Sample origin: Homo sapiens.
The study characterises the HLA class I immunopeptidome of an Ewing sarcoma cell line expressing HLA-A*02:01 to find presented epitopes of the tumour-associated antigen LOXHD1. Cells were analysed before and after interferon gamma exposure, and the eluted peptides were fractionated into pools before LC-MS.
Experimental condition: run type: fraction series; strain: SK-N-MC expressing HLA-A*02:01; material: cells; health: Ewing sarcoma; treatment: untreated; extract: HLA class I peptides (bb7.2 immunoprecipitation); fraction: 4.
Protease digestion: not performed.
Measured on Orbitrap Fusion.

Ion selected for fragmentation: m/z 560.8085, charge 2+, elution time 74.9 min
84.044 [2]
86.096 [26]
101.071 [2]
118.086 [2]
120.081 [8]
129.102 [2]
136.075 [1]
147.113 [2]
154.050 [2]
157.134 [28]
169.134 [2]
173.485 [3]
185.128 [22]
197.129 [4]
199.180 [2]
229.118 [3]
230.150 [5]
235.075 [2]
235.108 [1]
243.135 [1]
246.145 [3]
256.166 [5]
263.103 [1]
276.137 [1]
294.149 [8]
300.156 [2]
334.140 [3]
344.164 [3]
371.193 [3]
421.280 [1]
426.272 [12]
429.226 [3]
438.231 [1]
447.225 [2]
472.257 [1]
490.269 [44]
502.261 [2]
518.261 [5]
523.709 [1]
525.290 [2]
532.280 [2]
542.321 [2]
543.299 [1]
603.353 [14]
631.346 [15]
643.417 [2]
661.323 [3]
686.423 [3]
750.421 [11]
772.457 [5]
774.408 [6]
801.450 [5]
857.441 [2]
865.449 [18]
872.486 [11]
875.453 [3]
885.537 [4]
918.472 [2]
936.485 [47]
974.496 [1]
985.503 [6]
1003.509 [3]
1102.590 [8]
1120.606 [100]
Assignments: 147.11 y1 +K; 294.15 y2 +M[Oxidation]; 490.27 y4 +PV; 603.35 y5 +L; 750.42 y6 +F; 865.45 y7 +D; 936.49 y8 +A; 525.29 y9²⁺ +L; 185.13 b2 +AL; 256.17 b3 +A; 371.19 b4 +D; 518.26 b5 +F; 631.35 b6 +L; 974.50 b9 +PVM[Oxidation]; 129.10 y1-H2O; 230.15 y2-CH4SO; 276.14 y2-H2O; 426.27 y4-CH4SO; 472.26 y4-H2O; 686.42 y6-CH4SO; 801.45 y7-CH4SO; 872.49 y8-CH4SO; 918.47 y8-H2O; 157.13 a2; 1120.61 precursor; 169.13 internal PV-CO; 197.13 internal PV; 235.11 internal DF-CO; 263.10 internal DF; 300.16 internal LAD; 334.14 internal ADF; 344.16 internal PVM[Oxidation]; 447.23 internal LADF; 86.10 imm(L/I); 120.08 imm(F)
Best candidate: ALADFLPVM[Oxidation]K
Assignment confidence: 0.99
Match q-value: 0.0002
From protein: Mediator of RNA polymerase II transcription subunit 23 (MED23, Q9ULK4)
Precursor neutral mass: 1119.602 Da
Stretches of unproven order: P7-V8